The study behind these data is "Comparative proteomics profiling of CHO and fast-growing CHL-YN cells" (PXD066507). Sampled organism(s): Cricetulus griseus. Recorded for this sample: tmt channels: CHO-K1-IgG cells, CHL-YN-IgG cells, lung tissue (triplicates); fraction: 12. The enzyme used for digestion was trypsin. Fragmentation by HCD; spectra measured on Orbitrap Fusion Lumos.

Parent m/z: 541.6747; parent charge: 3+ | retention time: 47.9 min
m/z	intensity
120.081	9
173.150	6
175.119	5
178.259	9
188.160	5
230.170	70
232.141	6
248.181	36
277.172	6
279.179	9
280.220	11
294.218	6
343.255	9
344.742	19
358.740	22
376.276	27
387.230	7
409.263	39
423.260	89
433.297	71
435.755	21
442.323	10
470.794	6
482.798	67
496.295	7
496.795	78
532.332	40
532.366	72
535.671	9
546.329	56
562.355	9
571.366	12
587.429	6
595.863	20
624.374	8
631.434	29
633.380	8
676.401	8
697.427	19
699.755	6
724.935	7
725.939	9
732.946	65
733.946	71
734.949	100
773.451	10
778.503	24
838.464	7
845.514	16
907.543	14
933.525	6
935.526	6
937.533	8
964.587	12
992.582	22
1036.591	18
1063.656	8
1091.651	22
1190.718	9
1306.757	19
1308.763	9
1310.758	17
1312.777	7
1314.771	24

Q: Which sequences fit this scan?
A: (tmt)-K(tmt)EEFVVGK(tmt) (confidence 99%)

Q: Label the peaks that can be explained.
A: 120.081 is imm(F); 230.170 is cleaved tag; 294.218 is b1++; 358.740 is b2++; 376.276 is y1; 423.260 is b3++; 433.297 is y2; 496.795 is b4++; 532.366 is y3; 535.671 is parent-H2O+++; 546.329 is b5++; 587.429 is b1; 595.863 is b6++; 624.374 is b7++; 631.434 is y4; 778.503 is y5; 845.514 is b3; 907.543 is y6; 964.587 is a4; 992.582 is b4; 1036.591 is y7; 1063.656 is a5; 1091.651 is b5; 1190.718 is b6

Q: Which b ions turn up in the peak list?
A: b1, b2, b3, b4, b5, b6 and b7.

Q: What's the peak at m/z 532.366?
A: m/z 532.366 is labelled y3, which refers to the last 3 residues (VGK), charge 1+.

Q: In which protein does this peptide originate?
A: A-kinase anchor protein 1, mitochondrial (Akap1, A0A8C2LIQ2), residues 273 to 280 (not unique: other genes encoding it, 1).